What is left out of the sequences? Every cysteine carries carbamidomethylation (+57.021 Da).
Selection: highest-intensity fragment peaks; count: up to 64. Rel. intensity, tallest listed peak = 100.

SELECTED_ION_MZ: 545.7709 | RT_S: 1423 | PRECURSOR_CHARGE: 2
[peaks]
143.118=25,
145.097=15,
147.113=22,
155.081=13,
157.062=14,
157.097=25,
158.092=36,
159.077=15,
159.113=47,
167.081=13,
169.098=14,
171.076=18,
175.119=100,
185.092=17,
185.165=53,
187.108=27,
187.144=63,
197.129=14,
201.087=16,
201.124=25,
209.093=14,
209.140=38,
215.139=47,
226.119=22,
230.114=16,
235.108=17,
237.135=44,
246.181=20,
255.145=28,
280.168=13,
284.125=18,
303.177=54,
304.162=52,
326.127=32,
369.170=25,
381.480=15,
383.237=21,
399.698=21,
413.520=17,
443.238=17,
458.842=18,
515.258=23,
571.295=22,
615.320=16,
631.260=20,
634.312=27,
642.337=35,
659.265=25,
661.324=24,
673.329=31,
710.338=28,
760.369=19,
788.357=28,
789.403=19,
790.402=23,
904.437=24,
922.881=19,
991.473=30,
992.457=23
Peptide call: VSDFAGMHVK, probability 99%
Formula: C48H75N13O14S
Calculated mass: 1089.5277 Da
Error: -0.4 ppm
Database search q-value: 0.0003
From protein: Isoleucine--tRNA ligase, cytoplasmic (MMYC01_202023, A0A175WCW8)
Protein positions: 358-367
Taxon: Madurella mycetomatis
Measured neutral mass: 1089.527 Da
Residues the ladder does not order: G6-M7
Peak labels: {"159.113": "a2", "642.337": "y6", "991.473": "y9", "187.108": "b2", "904.437": "y8", "147.113": "y1", "571.295": "y5", "383.237": "y3", "246.181": "y2", "789.403": "y7", "284.125": "b3-H2O", "169.098": "b2-H2O"}

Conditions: This one is from Madurella mycetomatis. The sample: strain: MM55; material: mycelia; treatment: iron limitation; time: 7 days; medium: iron-deplete yeast nitrogen base with glucose and glutamine, pH 6.5; extract: SDS lysate, FASP tryptic digest. The protein sample was treated with trypsin for digestion. The peptide ions were fragmented by HCD; the mass spectrometer was Q Exactive.